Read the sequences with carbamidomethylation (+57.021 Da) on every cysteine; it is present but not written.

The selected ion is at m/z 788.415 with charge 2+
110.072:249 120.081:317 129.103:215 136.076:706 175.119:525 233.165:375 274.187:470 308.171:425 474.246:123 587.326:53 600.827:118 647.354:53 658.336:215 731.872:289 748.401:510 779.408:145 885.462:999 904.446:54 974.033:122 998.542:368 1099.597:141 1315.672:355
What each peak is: 175.119 = y1, 274.187 = y2, 647.354 = y5, 748.401 = y6, 885.462 = y7, 998.542 = y8, 1099.597 = y9, 600.827 = y10²⁺, 1315.672 = y11, 658.336 = y11²⁺, 731.872 = y12²⁺, 233.165 = a2, 779.408 = precursor-H2O²⁺, 110.072 = immonium H, 120.081 = immonium F
Peptide call: IFDTTLHTLMEVR (very high)
Intensity explained: 75%
Backbone bonds with an ion: 10 of 12
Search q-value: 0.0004
Protein: Transcriptional regulator, RpiR family (PP_5350, Q88C33)
Residues: 98-110
Neutral mass: 1574.815 Da
Order taken from the database: L9-E11

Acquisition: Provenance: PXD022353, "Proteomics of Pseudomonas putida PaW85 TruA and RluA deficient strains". Sample: Pseudomonas putida KT2440. The sample: strain: PaW85 (KT2440 isogenic); material: whole cells; genotype: rluA deletion; medium: M9 glucose + casamino acids; time: mid-log phase. The protease here was trypsin. MS instrument: LTQ Orbitrap XL.